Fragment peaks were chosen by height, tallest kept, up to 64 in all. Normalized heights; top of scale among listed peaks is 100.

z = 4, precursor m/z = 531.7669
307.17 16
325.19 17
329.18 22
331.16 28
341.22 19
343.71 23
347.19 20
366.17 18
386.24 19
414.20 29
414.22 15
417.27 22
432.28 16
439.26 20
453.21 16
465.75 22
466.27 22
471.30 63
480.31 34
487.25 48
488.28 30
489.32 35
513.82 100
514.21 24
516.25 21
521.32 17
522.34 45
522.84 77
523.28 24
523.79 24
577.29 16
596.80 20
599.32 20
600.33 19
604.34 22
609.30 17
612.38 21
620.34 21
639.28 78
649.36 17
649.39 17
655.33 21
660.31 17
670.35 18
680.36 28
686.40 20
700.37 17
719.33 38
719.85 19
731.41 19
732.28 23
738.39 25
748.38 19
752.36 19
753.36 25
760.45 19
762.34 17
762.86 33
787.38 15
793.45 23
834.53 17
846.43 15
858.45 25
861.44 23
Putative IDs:
1. TKEQLSMNDFHLYAVEAK: 90%
Precursor error: +1.3 ppm
Intensity explained: 18%
Order taken from the database: T1-Q4, M7-N8, D9-F10, Y13-V15, E16-K18
Peak identities: b4+ (487.25), y12++ (719.33), y13++ (762.86), y6+ (680.36), y7+ (793.45), y3-H2O+ (329.18), y8++ (465.75), y3+ (347.19), y10++ (596.80), b5+ (600.33), b6-NH3+ (670.35)

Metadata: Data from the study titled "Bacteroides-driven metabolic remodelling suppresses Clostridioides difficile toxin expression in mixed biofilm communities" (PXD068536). Origin (species): Phocaeicola dorei CL02T00C15. The study asks how Bacteroides species change Clostridioides difficile toxin expression in mixed biofilms. Proteomics compares Phocaeicola (Bacteroides) dorei biofilms grown alone with biofilms co-cultured with C. difficile, three biological replicates each. Sample details: strain: CL02T00C15; medium: SAB+ broth. The digesting enzyme was trypsin. These spectra were measured on timsTOF Pro.